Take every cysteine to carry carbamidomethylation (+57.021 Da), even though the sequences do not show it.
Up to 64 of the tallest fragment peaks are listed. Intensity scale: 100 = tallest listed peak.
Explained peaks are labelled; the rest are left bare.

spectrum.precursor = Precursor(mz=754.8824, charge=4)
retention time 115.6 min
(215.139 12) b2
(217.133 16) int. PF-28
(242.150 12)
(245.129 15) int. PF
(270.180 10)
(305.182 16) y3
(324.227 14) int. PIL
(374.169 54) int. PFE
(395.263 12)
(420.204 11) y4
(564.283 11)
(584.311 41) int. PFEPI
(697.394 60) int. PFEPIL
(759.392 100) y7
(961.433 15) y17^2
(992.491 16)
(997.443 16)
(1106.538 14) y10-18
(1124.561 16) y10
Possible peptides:
#1 TIPFEPILLASSEETTYDHIPEIDSAK (60%)
Observed mass: 3015.500 Da

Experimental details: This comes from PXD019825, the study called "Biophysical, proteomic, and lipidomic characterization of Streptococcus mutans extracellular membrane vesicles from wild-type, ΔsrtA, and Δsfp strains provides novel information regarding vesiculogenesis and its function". The biological source of the sample is Streptococcus mutans serotype C. Conditions of this sample: material: cytoplasmic membrane; medium: Terleckyj defined medium; genotype: sfp deletion. Enzyme used for proteolysis: trypsin. Measurements were performed with Q Exactive HF as the instrument.